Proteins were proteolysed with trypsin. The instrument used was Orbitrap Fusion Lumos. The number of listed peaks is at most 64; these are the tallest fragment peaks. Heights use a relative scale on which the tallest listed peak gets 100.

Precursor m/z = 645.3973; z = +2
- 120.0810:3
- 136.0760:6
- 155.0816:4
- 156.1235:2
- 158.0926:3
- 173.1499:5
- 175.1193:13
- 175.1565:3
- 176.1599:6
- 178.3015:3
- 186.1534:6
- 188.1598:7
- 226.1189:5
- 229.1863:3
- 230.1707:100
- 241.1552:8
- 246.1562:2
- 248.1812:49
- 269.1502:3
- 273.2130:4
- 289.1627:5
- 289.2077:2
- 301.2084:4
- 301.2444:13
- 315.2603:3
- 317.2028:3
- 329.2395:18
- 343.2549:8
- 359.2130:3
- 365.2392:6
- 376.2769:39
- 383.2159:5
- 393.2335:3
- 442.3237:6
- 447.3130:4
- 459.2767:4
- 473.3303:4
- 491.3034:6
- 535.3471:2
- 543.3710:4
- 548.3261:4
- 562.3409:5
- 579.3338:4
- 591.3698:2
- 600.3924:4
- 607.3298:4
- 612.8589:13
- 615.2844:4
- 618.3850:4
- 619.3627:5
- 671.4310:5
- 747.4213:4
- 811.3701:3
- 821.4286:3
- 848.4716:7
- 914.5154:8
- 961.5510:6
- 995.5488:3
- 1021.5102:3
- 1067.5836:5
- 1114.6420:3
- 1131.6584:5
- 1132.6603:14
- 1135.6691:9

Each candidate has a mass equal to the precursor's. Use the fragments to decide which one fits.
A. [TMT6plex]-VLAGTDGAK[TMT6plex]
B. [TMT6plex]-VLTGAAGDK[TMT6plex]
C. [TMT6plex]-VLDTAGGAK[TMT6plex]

Option B, [TMT6plex]-VLTGAAGDK[TMT6plex]. b and y ions that find a matching peak: 9 for A, 13 for B and 7 for C.

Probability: 99%
Marked peaks: y(1) = 376.2769; y(2) = 491.3034; y(3) = 548.3261; y(4) = 619.3627; y(6) = 747.4213; y(7) = 848.4716; y(8) = 961.5510; b(1) = 329.2395; b(2) = 442.3237; b(3) = 543.3710; b(4) = 600.3924; b(5) = 671.4310; b(8) = 914.5154; a(1) = 301.2444; intact tag = 230.1707